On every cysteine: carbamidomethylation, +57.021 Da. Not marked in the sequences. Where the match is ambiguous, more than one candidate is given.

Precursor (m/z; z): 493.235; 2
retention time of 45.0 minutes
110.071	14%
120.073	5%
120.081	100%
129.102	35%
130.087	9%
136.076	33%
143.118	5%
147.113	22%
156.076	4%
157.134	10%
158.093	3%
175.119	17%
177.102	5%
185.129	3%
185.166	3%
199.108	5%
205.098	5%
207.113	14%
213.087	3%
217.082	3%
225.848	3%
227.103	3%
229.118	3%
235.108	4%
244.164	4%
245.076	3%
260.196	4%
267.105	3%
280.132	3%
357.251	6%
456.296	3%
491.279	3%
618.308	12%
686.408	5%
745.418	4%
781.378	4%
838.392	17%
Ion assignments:
mz,ion
147.113,y1
260.196,y2
618.308,y5
781.378,y6
838.392,y7
205.098,b2
129.102,y1-H2O
130.087,y1-NH3
177.102,a2
217.082,DE-CO internal
245.076,DE internal
120.081,F immonium
136.076,Y immonium
Call: FGYNDEIK (prob. 99%)
Modified residues: none; Backbone bonds with an ion: 5 of 7; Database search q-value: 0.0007; Species: Solanum lycopersicum; Measured neutral mass: 984.455 Da; Order not fixed by the main ion series: N4-E6

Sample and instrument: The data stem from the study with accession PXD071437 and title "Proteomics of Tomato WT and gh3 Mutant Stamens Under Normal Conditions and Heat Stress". Organism of origin: Solanum lycopersicum. Sample details: strain: Micro-Tom; material: stamens from 10 mm floral buds. Digested with trypsin. Measured on Q Exactive.